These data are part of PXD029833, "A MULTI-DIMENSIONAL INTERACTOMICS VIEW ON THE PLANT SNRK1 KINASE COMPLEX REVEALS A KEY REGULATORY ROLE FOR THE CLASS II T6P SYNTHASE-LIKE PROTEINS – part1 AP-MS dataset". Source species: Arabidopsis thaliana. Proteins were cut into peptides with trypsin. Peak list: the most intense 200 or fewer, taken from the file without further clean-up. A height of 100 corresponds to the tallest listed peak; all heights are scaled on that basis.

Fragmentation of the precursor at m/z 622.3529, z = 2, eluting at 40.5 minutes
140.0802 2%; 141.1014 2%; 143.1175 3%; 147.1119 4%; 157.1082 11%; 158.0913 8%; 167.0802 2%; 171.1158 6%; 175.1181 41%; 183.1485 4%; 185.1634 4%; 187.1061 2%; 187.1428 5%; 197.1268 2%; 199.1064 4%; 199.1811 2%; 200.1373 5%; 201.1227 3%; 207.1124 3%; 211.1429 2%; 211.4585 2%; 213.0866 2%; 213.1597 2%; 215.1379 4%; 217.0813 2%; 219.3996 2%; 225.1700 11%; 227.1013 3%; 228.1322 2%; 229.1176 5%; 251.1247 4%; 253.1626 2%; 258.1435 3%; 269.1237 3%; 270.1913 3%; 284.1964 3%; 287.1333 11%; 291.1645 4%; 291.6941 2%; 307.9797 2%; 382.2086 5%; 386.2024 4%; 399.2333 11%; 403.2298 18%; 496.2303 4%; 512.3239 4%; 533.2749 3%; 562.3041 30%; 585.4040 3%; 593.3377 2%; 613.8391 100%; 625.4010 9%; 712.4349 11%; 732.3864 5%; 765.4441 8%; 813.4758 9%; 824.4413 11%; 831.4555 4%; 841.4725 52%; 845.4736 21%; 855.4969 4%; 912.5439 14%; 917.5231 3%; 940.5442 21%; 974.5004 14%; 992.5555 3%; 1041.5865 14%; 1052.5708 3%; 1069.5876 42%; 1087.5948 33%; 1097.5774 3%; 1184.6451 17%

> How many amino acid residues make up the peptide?
Its length is 10 residues.

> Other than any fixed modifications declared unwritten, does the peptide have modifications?
No, none.

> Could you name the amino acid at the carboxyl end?
Arginine, written R.

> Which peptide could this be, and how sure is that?
1) RLELLSEVER (99%)

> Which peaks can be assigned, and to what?
prec-NH3++ (613.8391), b7 (841.4725), b9 (1069.5876), y1 (175.1181), y9 (1087.5948), y7 (845.4736), b8 (940.5442), y3 (403.2298), a8 (912.5439), a9 (1041.5865), y8 (974.5004), b3 (399.2333), y1-H2O (157.1082), b6 (712.4349), b7-NH3 (824.4413), y2-NH3 (287.1333), a7 (813.4758), b5 (625.4010), y1-NH3 (158.0913), y6 (732.3864), int. EV (229.1176), b3-NH3 (382.2086), y3-NH3 (386.2024), b4 (512.3239), b9-NH3 (1052.5708), int. LS (201.1227), b2 (270.1913), b2-NH3 (253.1626), int. SE (217.0813)

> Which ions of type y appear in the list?
y1, y3, y6, y7, y8 and y9.

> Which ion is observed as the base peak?
m/z 613.8391 = prec-NH3++; the whole peptide after loss of ammonia.

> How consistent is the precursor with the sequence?
The calculated value is m/z 622.3539, and the resulting error is -1.6 ppm.

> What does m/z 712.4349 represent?
m/z 712.4349 is assigned as b6, that is, the first 6 residues (RLELLS), charge 1+.